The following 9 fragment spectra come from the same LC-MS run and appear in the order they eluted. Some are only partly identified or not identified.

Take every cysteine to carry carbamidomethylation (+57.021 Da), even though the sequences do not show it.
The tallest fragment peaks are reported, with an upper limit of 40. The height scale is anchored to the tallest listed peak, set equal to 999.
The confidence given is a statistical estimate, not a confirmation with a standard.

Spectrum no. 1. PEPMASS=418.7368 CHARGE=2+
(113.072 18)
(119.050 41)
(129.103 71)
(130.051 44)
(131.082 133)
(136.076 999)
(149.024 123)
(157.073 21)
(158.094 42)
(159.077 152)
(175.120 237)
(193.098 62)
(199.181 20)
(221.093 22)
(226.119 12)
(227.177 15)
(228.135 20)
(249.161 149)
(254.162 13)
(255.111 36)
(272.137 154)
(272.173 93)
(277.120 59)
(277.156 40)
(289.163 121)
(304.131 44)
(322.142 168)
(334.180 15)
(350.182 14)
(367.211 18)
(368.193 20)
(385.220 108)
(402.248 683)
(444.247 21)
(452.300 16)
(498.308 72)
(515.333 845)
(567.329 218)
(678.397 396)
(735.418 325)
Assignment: TGYLLNR (99%)
Theoretical neutral mass: 835.4552 Da
Share of listed intensity explained: 85%
Species: Homo sapiens
Peak labels:
131.082  a2
136.076  Y immonium
158.094  y1-NH3
159.077  b2
175.120  y1
193.098  GY-CO internal
199.181  LL-CO internal
221.093  GY internal
227.177  LL internal
228.135  LN internal
249.161  YL-CO internal
272.137  y2-NH3
277.156  YL internal
289.163  y2
304.131  b3-H2O
322.142  b3
334.180  GYL internal
385.220  y3-NH3
402.248  y3
498.308  y4-NH3
515.333  y4
678.397  y5
735.418  y6

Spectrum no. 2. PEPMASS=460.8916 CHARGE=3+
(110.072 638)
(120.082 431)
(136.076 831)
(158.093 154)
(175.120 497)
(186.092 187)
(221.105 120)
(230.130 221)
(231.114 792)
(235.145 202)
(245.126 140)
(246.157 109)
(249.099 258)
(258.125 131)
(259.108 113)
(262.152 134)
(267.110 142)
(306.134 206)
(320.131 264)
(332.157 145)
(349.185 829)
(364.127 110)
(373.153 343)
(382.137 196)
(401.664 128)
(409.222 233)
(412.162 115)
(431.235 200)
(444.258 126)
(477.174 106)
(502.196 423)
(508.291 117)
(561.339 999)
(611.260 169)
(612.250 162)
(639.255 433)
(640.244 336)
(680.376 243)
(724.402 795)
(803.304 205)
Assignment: QFDEHYVLSSR (99%)
Theoretical neutral mass: 1379.6470 Da
Share of listed intensity explained: 75%
Species: Homo sapiens
Peak labels:
110.072  H immonium
120.082  F immonium
136.076  Y immonium
158.093  y1-NH3
175.120  y1
245.126  y2-NH3
249.099  EH-H2O internal
258.125  b2-H2O
259.108  b2-NH3
262.152  y2
267.110  EH internal
320.131  b5-H2O^2
332.157  y3-NH3
349.185  y3
364.127  DEH-H2O internal
373.153  b3-H2O
382.137  DEH internal
401.664  b6-H2O^2
431.235  y7^2
444.258  y4-H2O
502.196  b4-H2O
561.339  y5
639.255  b5-H2O
640.244  b5-NH3
724.402  y6
803.304  b6-NH3

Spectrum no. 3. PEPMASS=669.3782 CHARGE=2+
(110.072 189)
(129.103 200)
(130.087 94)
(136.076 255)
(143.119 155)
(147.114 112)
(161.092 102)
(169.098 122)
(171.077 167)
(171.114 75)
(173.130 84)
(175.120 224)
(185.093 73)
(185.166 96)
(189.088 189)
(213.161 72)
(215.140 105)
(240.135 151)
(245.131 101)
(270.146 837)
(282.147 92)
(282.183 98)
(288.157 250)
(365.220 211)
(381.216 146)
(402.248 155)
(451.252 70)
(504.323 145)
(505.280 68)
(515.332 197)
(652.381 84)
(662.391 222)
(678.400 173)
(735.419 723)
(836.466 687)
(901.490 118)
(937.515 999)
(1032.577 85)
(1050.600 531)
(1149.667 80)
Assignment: TSVLTTGYLLNR (99%)
Theoretical neutral mass: 1336.7351 Da
Share of listed intensity explained: 68%
Species: Homo sapiens
Peak labels:
136.076  Y immonium
161.092  a2
171.077  b2-H2O
175.120  y1
185.166  VL-CO internal
189.088  b2
213.161  VL internal
215.140  LT internal
270.146  b3-H2O
288.157  b3
402.248  y3
515.332  y4
678.400  y5
735.419  y6
836.466  y7
937.515  y8
1050.600  y9
1149.667  y10

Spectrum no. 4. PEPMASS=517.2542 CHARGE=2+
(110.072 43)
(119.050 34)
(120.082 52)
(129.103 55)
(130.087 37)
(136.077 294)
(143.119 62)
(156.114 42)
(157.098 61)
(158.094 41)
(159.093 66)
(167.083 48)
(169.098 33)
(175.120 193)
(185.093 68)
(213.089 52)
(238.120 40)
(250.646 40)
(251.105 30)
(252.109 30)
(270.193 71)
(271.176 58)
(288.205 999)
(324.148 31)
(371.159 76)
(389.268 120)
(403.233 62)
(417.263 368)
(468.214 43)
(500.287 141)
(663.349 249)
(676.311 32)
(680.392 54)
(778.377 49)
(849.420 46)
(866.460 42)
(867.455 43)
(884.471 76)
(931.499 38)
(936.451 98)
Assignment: PSADYPDLR (99%)
Theoretical neutral mass: 1032.4876 Da
Share of listed intensity explained: 67%
Species: Homo sapiens
Peak labels:
136.077  Y immonium
157.098  a2
158.094  y1-NH3
167.083  b2-H2O
175.120  y1
185.093  b2
213.089  PD internal
238.120  b3-H2O
250.646  y4^2
270.193  y2-H2O
271.176  y2-NH3
288.205  y2
371.159  b4
403.233  y3
500.287  y4
663.349  y5
778.377  y6
849.420  y7
936.451  y8

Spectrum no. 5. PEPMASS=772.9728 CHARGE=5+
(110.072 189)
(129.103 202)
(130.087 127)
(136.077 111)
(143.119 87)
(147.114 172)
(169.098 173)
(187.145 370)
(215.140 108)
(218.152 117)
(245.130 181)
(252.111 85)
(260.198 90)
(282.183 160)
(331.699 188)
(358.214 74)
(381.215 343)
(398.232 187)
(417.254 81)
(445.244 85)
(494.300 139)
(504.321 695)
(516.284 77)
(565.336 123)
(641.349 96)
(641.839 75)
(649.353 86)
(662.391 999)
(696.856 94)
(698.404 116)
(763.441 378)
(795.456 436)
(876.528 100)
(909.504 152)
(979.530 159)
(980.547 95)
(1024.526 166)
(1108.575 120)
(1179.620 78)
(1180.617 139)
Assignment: AVYARLCDKTTPTGWTLDQCIQTGVDNPGHPFIK via the M+1 peak (35%); or AVYARLCDKTTPTGWTLDQ(deam)CIQTGVDNPGHPFIK (10%); or AVYARLCDKTTPTGWTLDQCIQ(deam)TGVDNPGHPFIK (10%); or other (45%)
Peak labels, assuming the first:
110.072  H immonium
129.103  y1-H2O
130.087  y1-NH3
136.077  Y immonium
143.119  a2
147.114  y1
260.198  y2
358.214  PFI internal
398.232  y7^2
504.321  y4
649.353  PGHPFI internal
696.856  y13-NH3^2
698.404  y6
795.456  y7
909.504  y8
1024.526  y9
1180.617  y11

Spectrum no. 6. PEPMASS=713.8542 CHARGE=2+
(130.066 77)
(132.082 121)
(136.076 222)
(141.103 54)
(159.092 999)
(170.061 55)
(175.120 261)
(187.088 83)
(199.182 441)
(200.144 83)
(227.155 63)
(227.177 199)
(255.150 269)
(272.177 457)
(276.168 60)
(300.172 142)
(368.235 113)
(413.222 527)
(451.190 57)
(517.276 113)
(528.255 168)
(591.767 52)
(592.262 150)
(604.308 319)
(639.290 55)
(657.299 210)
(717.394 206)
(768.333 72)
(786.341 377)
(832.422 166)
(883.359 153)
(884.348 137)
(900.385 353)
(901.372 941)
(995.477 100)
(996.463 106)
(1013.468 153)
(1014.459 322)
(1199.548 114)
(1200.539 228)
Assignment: LIWIN(deam)EEDHTR (99%)
Theoretical neutral mass: 1425.6888 Da
Share of listed intensity explained: 64%
Species: Homo sapiens
Peak labels:
159.092  W immonium
175.120  y1
199.182  a2
227.177  b2
272.177  IW-CO internal
276.168  y2
300.172  IW internal
451.190  y7^2
528.255  y4
591.767  y9-H2O^2
592.262  y9-NH3^2
639.290  y5-H2O
657.299  y5
768.333  y6-H2O
786.341  y6
883.359  y7-H2O
884.348  y7-NH3
901.372  y7
996.463  b8-H2O
1014.459  y8
1200.539  y9

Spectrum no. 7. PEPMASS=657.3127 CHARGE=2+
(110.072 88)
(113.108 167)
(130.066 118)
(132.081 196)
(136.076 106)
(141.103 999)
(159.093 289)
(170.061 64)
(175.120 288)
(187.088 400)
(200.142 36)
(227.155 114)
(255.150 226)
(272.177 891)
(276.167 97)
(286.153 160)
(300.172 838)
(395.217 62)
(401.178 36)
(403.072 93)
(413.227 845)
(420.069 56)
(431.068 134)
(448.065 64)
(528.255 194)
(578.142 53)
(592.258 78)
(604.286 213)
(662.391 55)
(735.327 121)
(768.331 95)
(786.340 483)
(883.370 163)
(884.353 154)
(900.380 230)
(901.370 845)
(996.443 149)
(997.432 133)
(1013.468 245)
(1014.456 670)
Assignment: IWIN(deam)EEDHTR (98%)
Theoretical neutral mass: 1312.6048 Da
Share of listed intensity explained: 59%
Species: Homo sapiens
Peak labels:
110.072  H immonium
159.093  W immonium
175.120  y1
272.177  a2
276.167  y2
300.172  b2
395.217  y3-H2O
413.227  y3
528.255  y4
592.258  y9-NH3^2
768.331  y6-H2O
786.340  y6
901.370  y7
996.443  y8-H2O
997.432  y8-NH3
1014.456  y8

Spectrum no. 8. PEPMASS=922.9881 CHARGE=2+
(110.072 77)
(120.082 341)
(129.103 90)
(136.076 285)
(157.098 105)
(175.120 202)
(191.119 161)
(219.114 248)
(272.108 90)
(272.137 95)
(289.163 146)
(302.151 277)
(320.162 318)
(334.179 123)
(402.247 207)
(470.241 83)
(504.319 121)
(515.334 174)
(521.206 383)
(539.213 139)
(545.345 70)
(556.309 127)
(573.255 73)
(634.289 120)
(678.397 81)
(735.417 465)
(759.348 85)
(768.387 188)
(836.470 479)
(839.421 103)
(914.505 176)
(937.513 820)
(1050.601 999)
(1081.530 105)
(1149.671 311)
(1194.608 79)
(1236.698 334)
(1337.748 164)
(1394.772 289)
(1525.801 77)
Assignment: FATMGTSVLTTGYLLNR (99%)
Theoretical neutral mass: 1843.9502 Da
Share of listed intensity explained: 75%
Species: Homo sapiens
Peak labels:
120.082  F immonium
136.076  Y immonium
175.120  y1
191.119  a2
219.114  b2
272.137  y2-NH3
289.163  y2
302.151  b3-H2O
320.162  b3
334.179  GYL internal
402.247  y3
515.334  y4
678.397  y5
735.417  y6
836.470  y7
937.513  y8
1050.601  y9
1149.671  y10
1236.698  y11
1337.748  y12
1394.772  y13
1525.801  y14

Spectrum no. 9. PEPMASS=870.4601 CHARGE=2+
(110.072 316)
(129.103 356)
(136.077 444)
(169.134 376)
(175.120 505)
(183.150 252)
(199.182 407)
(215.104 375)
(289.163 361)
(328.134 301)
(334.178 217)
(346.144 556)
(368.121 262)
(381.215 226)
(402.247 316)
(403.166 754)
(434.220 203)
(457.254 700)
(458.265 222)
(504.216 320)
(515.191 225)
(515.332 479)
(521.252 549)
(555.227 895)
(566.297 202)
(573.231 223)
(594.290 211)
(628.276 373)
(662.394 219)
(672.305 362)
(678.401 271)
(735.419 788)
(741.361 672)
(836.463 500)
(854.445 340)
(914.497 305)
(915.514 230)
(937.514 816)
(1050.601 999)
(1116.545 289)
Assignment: (ac)-ATMGTSVLTTGYLLNR (99%)
Theoretical neutral mass: 1738.8924 Da
Share of listed intensity explained: 52%
Species: Homo sapiens
Peak labels:
136.077  Y immonium
175.120  y1
215.104  b2
289.163  y2
328.134  b3-H2O
334.178  GYL internal
346.144  b3
402.247  y3
403.166  b4
504.216  b5
515.332  y4
573.231  b6-H2O
672.305  b7-H2O
678.401  y5
735.419  y6
836.463  y7
937.514  y8
1050.601  y9

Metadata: Source species: Homo sapiens. Fragmentation type: HCD.